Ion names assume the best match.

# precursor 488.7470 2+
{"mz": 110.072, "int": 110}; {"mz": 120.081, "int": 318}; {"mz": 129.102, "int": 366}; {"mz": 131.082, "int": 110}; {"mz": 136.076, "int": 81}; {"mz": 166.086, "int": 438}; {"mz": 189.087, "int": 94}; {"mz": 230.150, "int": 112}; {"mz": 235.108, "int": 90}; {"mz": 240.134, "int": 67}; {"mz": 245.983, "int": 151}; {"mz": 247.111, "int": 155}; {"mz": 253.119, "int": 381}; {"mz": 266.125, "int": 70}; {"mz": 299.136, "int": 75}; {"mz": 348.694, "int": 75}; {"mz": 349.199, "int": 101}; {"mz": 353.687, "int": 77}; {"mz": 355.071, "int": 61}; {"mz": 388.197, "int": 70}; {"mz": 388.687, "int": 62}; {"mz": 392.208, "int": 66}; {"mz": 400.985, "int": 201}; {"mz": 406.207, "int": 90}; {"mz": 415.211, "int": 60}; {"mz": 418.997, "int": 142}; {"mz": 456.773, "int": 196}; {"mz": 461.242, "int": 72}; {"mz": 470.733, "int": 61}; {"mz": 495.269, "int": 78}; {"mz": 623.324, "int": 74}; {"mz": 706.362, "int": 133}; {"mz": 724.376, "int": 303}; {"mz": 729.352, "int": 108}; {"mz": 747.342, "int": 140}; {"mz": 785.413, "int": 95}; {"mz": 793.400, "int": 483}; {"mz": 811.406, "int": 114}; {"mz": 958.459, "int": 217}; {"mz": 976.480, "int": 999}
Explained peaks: {"166.09": "y1 +F", "253.12": "y2 +S", "747.34": "y7", "230.15": "b2 +TK", "495.27": "b4 +HQ", "623.32": "b6 +GA", "724.38": "b7 +T", "811.41": "b8 +S", "406.21": "b8^2+", "235.11": "y2-H2O", "349.20": "b3-H2O", "706.36": "b7-H2O", "353.69": "b7-H2O^2+", "793.40": "b8-H2O", "976.48": "precursor", "189.09": "internal-TS", "266.13": "internal-HQ", "110.07": "Imm-H", "120.08": "Imm-F"}
Candidate: TKHQGATSF - 99%
Formula: C42H65N13O14; Monoisotopic mass: 975.4774 Da; Explained intensity: 63%; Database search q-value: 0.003; Measured neutral mass: 975.479 Da; Order not fixed by the main ion series: T1-K2, H3-Q4, G5-A6

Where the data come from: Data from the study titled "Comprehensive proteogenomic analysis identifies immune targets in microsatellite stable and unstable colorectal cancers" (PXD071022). The sample was obtained from Homo sapiens. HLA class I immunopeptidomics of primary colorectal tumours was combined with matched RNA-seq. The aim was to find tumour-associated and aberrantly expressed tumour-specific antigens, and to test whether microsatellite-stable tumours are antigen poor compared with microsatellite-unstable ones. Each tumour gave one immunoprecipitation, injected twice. Sample conditions: material: primary tumor tissue (colon); clinical group: colorectal adenocarcinoma; extract: HLA class I peptides (W6/32 immunoprecipitation). No enzymatic digestion preceded the measurement of these peptides. Instrument = Orbitrap Ascend.